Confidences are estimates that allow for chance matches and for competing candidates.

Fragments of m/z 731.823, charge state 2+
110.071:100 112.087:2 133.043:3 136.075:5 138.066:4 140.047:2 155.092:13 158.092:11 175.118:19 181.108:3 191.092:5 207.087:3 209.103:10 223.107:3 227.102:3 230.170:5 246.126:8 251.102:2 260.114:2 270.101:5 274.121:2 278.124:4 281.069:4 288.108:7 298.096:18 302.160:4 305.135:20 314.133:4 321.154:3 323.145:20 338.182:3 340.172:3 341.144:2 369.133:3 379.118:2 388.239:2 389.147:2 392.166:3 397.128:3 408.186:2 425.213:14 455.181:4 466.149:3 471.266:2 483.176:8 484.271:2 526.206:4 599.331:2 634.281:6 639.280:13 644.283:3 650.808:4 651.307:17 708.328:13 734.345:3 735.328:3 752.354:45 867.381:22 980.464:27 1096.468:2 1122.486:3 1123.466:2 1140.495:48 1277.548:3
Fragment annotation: 110.071 (H immonium) | 112.087 (R-17 immonium) | 133.043 (C(cam) immonium) | 136.075 (Y immonium) | 158.092 (a2) | 175.118 (y1) | 181.108 (internal AH-28) | 209.103 (internal AH) | 223.107 (internal SY-28) | 227.102 (internal PE) | 246.126 (internal C(cam)I-28) | 251.102 (internal SY) | 270.101 (internal HC(cam)-28) | 274.121 (internal C(cam)I) | 298.096 (internal HC(cam)) | 305.135 (b3-18) | 314.133 (internal DTP) | 321.154 (y2-17) | 323.145 (b3) | 338.182 (y2) | 369.133 (internal AHC(cam)) | 389.147 (internal C(cam)ID) | 408.186 (y3-17) | 425.213 (y3) | 455.181 (a4) | 466.149 (b4-17) | 483.176 (b4) | 526.206 (internal HC(cam)ID) | 634.281 (y5-17) | 639.280 (y10^2+) | 651.307 (y5) | 734.345 (y6-18) | 735.328 (y6-17) | 752.354 (y6) | 867.381 (y7) | 980.464 (y8) | 1122.486 (y9-18) | 1123.466 (y9-17) | 1140.495 (y9) | 1277.548 (y10)
Sequence: NAHC(cam)IDTPESYR
Probability: 99%
PTMs: carbamidomethylation on C4; Share of listed intensity explained: 83%; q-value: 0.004; Source protein: Uncharacterized protein (NEMVEDRAFT_v1g238064, A7RGF1); Protein's organism: Nematostella vectensis; Neutral mass: 1461.631 Da

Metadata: Biological source: Nematostella vectensis. Sample details: material: decellularized mesoglea (extracellular matrix). Proteins were subjected to digestion with trypsin. MS instrument: Q Exactive.